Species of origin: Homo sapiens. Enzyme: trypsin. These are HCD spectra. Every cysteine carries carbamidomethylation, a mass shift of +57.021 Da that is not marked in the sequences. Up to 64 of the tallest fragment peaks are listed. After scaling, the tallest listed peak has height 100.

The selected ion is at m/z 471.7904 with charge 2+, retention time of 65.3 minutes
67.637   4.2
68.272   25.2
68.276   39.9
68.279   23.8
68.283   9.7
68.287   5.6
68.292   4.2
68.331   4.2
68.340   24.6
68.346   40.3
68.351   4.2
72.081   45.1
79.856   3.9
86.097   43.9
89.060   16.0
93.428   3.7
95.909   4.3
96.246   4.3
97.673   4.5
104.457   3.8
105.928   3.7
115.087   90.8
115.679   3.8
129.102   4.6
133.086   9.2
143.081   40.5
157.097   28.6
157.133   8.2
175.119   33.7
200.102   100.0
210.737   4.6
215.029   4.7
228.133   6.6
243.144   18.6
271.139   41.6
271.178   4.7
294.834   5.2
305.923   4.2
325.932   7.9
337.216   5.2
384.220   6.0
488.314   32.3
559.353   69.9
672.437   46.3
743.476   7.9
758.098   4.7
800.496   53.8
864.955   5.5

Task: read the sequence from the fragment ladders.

The precursor sits at m/z 471.7904 with charge 2+, so the neutral mass is 941.566 Da.

y ladder from the C-terminus, baseline water + proton = 19.018:
y1 175.119: +156.101 = R
y 488.314: +313.195 = an unassigned stretch
y 559.353: +71.039 = A
y 672.437: +113.084 = L/I
y 743.476: +71.039 = A
y 800.496: +57.020 = G
Interval from the last y ion to the full peptide (MH+): 142.08 = tentatively A + A

The b-ion series, read from the N-terminus, with a start of 1.007 (one proton):
b 143.081: +142.074 = tentatively A + A
b 200.102: +57.021 = G
b 271.139: +71.037 = A
b 384.220: +113.081 = L/I

What the steps support is <142.074>GALA<313.195>R; they leave the rest open. L is written for L/I.

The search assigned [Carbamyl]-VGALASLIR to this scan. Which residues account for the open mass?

142.074: [Carbamyl]-V, 142.074 by calculation
313.195: SLI, 313.200 by calculation
Calculated mass 941.566 Da; observed 941.566 Da.

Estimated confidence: 99%
Fragment assignments: imm(V) at 72.081 | imm(L/I) at 86.097 | a1 at 115.087 | b1 at 143.081 | y1 at 175.119 | b2 at 200.102 | a3 at 243.144 | b3 at 271.139 | y2-NH3 at 271.178 | b4 at 384.220 | y4 at 488.314 | y5 at 559.353 | y6 at 672.437 | y7 at 743.476 | y8 at 800.496